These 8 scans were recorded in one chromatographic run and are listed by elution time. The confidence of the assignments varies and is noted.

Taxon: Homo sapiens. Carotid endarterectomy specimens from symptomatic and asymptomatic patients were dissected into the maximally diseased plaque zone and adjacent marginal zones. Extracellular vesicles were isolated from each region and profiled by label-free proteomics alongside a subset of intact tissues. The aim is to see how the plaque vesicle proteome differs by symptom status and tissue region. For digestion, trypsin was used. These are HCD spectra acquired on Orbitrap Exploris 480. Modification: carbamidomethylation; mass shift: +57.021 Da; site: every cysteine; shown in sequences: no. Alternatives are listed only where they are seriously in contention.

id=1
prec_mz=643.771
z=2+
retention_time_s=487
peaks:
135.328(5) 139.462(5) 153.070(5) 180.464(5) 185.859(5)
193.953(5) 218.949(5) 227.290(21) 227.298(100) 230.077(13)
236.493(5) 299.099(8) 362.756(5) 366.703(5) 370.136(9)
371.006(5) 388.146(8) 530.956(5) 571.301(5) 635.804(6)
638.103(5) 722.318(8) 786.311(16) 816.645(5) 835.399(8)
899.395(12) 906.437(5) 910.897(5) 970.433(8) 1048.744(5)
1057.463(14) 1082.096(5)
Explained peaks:
230.077  b2
299.099  b3-H2O
370.136  b4-H2O
388.146  b4
722.318  y6-CH4SO
786.311  y6
835.399  y7-CH4SO
899.395  y7
906.437  y8-CH4SO
970.433  y8
1057.463  y9
Candidates: {"NDSAIM(ox)SM(ox)ETR": "90%"}

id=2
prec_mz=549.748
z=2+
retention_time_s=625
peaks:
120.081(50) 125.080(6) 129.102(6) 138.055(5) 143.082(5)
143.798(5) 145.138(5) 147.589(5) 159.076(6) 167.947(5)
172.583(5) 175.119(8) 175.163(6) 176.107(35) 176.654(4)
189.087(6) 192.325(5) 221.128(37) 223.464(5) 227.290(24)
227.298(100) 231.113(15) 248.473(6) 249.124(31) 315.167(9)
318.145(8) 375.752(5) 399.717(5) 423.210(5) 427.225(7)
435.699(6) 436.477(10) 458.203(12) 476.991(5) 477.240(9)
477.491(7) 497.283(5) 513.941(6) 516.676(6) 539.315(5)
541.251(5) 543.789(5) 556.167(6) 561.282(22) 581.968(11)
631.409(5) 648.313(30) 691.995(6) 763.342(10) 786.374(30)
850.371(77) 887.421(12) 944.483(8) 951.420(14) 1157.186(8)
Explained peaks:
120.081  Imm-F
143.082  int. AA
175.119  y1
189.087  int. TS
221.128  a2
231.113  b2-H2O
249.124  b2
318.145  b3-H2O
497.283  y5-CH4SO
561.282  y5
648.313  y6
763.342  y7
786.374  y8-CH4SO
850.371  y8
887.421  y9-CH4SO
951.420  y9
Candidates: {"FTSDSPM(ox)AAR": "99%"}

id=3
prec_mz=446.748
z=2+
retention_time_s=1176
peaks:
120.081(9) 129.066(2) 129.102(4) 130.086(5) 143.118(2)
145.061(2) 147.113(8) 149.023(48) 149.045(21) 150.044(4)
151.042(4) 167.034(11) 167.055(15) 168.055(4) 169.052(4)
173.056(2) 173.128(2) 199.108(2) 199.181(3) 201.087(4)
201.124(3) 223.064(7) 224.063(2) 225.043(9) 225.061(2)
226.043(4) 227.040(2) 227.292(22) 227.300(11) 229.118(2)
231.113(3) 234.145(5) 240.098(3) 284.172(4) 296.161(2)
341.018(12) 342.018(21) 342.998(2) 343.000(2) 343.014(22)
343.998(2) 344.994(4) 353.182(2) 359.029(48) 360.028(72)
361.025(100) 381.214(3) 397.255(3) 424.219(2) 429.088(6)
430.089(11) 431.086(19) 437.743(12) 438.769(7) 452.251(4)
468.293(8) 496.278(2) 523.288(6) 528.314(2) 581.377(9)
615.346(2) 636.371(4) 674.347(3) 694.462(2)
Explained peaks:
120.081  Imm-F
129.102  y1-H2O
130.086  y1-NH3
147.113  y1
234.145  y2
240.098  b2-NH3
353.182  b3-NH3
381.214  y3
424.219  b4-NH3
437.743  precursor-H2O²⁺
452.251  y4
523.288  y5
636.371  y6
Candidates: {"QQLAAFSK": "90%"}

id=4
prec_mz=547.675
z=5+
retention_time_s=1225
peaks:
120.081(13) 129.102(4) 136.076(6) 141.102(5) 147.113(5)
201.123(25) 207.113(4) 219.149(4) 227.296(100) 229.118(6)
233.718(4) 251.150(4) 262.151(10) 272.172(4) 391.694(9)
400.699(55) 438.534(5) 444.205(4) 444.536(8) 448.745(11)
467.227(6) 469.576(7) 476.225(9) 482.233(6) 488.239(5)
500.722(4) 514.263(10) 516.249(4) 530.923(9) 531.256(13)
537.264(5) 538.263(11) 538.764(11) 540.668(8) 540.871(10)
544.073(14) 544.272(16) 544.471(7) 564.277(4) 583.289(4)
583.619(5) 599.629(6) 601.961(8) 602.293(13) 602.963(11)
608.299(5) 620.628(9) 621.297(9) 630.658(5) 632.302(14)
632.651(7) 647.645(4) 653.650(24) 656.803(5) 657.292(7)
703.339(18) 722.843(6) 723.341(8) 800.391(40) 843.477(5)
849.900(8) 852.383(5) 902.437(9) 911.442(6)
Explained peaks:
120.081  Imm-F
129.102  y1-H2O
147.113  y1
391.694  y8-H2O²⁺
400.699  y8²⁺
514.263  y11²⁺
544.073  precursor-H2O⁵⁺
544.272  precursor-NH3⁵⁺
544.471  precursor-NH3⁵⁺ M+1
632.302  y6
703.339  y7
722.843  b13-NH3²⁺
723.341  b13-NH3²⁺ M+1
800.391  y8
902.437  b17-H2O²⁺
911.442  b17²⁺
Candidates: {"QHQGAEHPQPHTLFVGGLPASSHSSK": "60%"}

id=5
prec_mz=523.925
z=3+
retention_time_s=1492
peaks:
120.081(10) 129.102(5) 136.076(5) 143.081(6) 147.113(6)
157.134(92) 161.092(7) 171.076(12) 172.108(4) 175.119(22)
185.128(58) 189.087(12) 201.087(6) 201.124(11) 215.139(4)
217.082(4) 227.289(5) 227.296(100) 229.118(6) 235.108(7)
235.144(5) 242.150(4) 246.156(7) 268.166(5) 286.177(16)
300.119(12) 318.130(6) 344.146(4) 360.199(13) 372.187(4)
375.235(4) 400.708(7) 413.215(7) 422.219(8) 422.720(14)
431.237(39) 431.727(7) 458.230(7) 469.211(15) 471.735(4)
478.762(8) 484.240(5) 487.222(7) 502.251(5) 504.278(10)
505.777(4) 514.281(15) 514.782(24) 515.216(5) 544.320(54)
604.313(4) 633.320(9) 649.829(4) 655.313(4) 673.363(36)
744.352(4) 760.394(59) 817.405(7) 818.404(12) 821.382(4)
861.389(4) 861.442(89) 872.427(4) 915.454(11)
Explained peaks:
175.119  y1
372.187  y6-H2O²⁺
375.235  y3
458.230  y8²⁺
469.211  b4-H2O
487.222  b4
504.278  y4
633.320  y5
655.313  b6
744.352  y6-NH3
818.404  y7
915.454  y8
Candidates: {"EPIM(ox)PAPGQEETVR": "90%"}
Probably mixed in: ALTSELANAR, charge 2, m/z 523.29; its peaks: b2 185.128, y2 246.156, b3 286.177, y3 360.199, y4 431.237, b5 502.251, y5 544.320, y6 673.363, y7 760.394, y8 861.442

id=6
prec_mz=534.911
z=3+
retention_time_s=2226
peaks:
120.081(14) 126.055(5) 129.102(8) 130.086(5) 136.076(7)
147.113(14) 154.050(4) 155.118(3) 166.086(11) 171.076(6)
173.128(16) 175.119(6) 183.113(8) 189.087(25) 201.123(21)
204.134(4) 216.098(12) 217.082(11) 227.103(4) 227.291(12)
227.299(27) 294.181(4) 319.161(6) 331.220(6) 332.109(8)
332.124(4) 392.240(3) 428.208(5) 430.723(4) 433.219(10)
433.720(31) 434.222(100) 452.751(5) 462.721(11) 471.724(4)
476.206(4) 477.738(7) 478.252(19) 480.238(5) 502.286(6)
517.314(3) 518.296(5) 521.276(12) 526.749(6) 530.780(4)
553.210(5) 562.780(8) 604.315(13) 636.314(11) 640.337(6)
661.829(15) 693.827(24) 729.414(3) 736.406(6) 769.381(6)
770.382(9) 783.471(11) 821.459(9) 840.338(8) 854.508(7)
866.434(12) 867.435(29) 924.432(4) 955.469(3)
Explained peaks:
120.081  Imm-F
136.076  Imm-Y
175.119  y1
189.087  a2
217.082  b2
331.220  y2
332.109  b3
430.723  y7-CH4SO²⁺
462.721  y7²⁺
530.780  y9-CH4SO²⁺
562.780  y9²⁺
604.315  y10-CH4SO²⁺
636.314  y10²⁺
661.829  y11-CH4SO²⁺
693.827  y11²⁺
924.432  y7
Candidates: {"SEDFSLPAYM(ox)DRR": "99%"}

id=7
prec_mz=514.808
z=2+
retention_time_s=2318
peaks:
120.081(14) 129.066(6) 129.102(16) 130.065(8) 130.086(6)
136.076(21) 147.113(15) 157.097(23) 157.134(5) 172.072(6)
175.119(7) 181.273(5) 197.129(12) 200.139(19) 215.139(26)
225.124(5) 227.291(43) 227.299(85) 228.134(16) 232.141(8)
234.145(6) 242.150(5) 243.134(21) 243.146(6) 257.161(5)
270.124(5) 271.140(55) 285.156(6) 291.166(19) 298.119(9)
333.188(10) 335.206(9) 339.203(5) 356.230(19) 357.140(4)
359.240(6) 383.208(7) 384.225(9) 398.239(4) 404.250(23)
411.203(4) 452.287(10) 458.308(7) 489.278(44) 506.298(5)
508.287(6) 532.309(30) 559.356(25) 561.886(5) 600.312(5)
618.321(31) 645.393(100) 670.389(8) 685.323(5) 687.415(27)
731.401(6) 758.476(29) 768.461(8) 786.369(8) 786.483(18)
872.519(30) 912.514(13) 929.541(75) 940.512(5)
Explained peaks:
129.102  a2
130.086  y1-NH3
147.113  y1
157.097  b2
172.072  int. GN
200.139  int. NI-CO
228.134  int. NI
234.145  y2
242.150  int. LQ
243.146  a3
271.140  b3
285.156  int. GNI
291.166  y3
356.230  a4
384.225  b4
398.239  int. GNIL
404.250  y4
506.298  precursor-NH3²⁺
532.309  y5
645.393  y6
758.476  y7
872.519  y8
912.514  y9-NH3
929.541  y9
Candidates: {"VGNILQLGSK": "99%"}

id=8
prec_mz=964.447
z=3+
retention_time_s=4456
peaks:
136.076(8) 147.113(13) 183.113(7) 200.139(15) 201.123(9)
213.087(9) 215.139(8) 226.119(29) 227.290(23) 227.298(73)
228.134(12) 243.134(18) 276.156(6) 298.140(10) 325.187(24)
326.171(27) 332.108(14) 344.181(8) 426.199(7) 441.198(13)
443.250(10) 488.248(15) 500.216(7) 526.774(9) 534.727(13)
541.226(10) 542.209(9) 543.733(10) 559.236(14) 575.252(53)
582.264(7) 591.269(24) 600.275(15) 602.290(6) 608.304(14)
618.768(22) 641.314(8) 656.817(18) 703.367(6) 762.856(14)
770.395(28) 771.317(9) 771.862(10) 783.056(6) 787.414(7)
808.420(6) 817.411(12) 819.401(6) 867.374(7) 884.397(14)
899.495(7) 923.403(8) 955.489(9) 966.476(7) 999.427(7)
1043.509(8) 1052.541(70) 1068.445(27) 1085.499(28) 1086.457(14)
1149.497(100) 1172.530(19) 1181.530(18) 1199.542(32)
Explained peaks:
147.113  y1
200.139  a2
228.134  b2
276.156  y2
298.140  b3-NH3
326.171  int. PDI
332.108  int. SED
344.181  int. LET
426.199  b4-H2O
441.198  int. DPDI
443.250  int. SLLE
541.226  b5-H2O
542.209  b5-NH3
559.236  b5
575.252  y9²⁺
618.768  y10²⁺
641.314  int. PDIDSL
771.317  b7
867.374  b8-NH3
884.397  b8
923.403  y7
999.427  b9
1068.445  b10-H2O
1085.499  y9-CH4SO
1086.457  b10
1149.497  y9
1172.530  y10-CH4SO
1181.530  b11-H2O
1199.542  b11
Candidates: {"QVSEDPDIDSLLETLSPEEM(ox)EELEK": "99%"}